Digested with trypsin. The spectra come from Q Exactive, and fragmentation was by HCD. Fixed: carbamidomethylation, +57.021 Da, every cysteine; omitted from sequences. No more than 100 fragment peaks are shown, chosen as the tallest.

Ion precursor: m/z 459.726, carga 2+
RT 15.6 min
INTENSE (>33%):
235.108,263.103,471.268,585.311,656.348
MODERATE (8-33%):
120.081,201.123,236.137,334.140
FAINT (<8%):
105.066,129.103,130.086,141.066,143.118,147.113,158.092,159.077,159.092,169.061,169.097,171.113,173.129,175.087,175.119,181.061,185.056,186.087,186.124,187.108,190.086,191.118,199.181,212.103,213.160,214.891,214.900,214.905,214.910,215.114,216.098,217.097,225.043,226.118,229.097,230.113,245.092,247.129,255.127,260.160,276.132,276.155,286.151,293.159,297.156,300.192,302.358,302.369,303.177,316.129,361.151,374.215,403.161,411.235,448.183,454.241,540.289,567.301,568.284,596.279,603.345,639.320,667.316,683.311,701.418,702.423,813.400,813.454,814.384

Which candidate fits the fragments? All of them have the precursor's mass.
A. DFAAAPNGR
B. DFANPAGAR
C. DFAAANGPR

Best fit: B
Count the b and y ions that match: 6 for A, 11 for B and 6 for C.

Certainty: 0.99
Assigned peaks:
235.108	a2
471.268	y5
656.348	y7
263.103	b2
585.311	y6
120.081	immonium F
236.137	y5²⁺
334.140	b3
374.215	y4
175.119	y1
303.177	y3
186.087	internal-AN
454.241	y5-NH3
158.092	y1-NH3
568.284	y6-NH3
316.129	b3-H2O
448.183	b4
293.159	y6²⁺
297.156	internal-PAGA
169.097	internal-PA
212.103	internal-NP
639.320	y7-NH3
245.092	b2-H2O
226.118	internal-PAG
286.151	y3-NH3